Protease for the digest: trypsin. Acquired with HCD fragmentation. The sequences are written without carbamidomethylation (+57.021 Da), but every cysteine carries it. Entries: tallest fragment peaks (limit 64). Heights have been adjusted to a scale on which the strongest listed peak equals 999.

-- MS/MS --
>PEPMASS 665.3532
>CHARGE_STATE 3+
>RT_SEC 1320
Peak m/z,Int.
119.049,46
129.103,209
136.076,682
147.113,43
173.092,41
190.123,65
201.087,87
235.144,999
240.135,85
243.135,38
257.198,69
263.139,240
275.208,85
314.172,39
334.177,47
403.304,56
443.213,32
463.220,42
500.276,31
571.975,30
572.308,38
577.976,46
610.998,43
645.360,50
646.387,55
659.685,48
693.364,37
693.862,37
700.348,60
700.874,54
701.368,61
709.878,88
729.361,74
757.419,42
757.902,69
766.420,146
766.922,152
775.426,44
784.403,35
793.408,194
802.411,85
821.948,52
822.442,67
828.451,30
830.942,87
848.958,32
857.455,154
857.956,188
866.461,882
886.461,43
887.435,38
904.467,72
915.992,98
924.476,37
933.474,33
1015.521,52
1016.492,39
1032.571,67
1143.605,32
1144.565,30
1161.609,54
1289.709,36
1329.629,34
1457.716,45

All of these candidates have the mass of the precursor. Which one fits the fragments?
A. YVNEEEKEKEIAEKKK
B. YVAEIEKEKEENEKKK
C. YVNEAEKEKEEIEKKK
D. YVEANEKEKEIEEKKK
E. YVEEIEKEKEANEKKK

Answer: B
The number of matched b and y ions is 7 for A, 19 for B, 7 for C, 9 for D and 8 for E.

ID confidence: 0.99
Ions assigned:
y1-H2O+	129.103
Y immonium	136.076
y1+	147.113
int(AE-CO)	173.092
int(AE)	201.087
a2+	235.144
int(EI)	243.135
y2-H2O+	257.198
b2+	263.139
y2+	275.208
int(AEI)	314.172
b3+	334.177
y3+	403.304
int(AEIE)	443.213
b4+	463.220
int(EIEK)	500.276
y9-H2O++	572.308
y14+++	577.976
y15+++	610.998
y10++	645.360
y5+	646.387
precursor-NH3+++	659.685
y11-H2O++	700.874
y11-NH3++	701.368
y11++	709.878
y6-H2O+	757.419
y12-NH3++	757.902
y12++	766.420
y12++ 13C	766.922
y6+	775.426
y13++	830.942
y14-H2O++	857.455
y14-NH3++	857.956
y14++	866.461
y7-H2O+	886.461
y7+	904.467
y15++	915.992
b15++	924.476
y8+	1032.571
y9-H2O+	1143.605
y9+	1161.609
y10+	1289.709